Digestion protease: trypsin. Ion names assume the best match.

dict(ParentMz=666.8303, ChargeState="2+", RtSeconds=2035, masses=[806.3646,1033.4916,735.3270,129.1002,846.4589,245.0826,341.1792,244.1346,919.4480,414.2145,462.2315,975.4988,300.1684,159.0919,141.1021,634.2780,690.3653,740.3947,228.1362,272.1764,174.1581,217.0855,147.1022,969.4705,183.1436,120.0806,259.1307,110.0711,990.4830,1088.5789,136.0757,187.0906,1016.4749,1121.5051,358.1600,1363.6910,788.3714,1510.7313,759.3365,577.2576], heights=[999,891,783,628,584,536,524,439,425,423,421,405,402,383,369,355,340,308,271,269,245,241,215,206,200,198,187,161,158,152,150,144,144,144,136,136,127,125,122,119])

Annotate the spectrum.
462.2315 y4 | 577.2576 y5 +N[Deamidated] | 634.2780 y6 +G | 735.3270 y7 +T | 806.3646 y8 +A | 919.4480 y9 +L | 1033.4916 y10 +N | 300.1684 b2 +LW | 414.2145 b3 +N | 272.1764 a2 | 228.1362 internal NL | 159.0919 imm. W

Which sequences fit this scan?
LWNLATGN[Deamidated]SEAR, 99%

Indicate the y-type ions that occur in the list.
y4, y5, y6, y7, y8, y9 and y10.